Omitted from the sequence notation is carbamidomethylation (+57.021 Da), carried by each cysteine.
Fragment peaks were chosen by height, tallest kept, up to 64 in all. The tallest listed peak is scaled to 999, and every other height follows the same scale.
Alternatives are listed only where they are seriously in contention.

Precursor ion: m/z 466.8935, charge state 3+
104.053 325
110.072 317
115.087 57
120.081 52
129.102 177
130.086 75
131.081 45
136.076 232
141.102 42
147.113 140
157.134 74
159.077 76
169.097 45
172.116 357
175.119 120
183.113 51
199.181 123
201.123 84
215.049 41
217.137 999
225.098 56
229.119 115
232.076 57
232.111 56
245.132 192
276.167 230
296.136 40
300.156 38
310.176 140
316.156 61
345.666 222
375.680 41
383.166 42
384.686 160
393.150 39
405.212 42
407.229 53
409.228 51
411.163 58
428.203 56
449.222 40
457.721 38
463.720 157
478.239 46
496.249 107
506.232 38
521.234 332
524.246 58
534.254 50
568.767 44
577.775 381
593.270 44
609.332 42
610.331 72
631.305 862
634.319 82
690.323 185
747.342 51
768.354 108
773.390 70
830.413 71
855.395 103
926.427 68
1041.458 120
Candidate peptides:
1. MLIDASHPEETR [99%]
PTMs: none
Share of listed intensity explained: 53%
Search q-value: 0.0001
Measured neutral mass: 1397.659 Da
Residues the ladder does not order: S6-H7
Annotation: {"104.05": "imm M", "110.07": "imm H", "131.08": "AS-CO internal", "159.08": "AS internal", "175.12": "y1", "201.12": "ID-CO internal", "217.14": "a2", "225.10": "SH internal", "229.12": "ID internal", "245.13": "b2", "276.17": "y2", "296.14": "ASH internal", "300.16": "IDA internal", "316.16": "y5++", "375.68": "b7-H2O++", "384.69": "b7++", "405.21": "y3", "411.16": "DASH internal", "428.20": "y7++", "463.72": "y8++", "521.23": "y9++", "534.25": "y4", "568.77": "y10-H2O++", "577.78": "y10++", "634.32": "y11++", "855.40": "y7", "926.43": "y8", "1041.46": "y9"}

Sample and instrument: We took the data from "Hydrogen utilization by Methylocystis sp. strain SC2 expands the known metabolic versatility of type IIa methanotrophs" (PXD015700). The analysed material came from Methylocystis hydrogenophila. Experimental condition: strain: SC2; material: cells. Digestion of the proteins employed trypsin. Measurements were performed with Q Exactive as the instrument.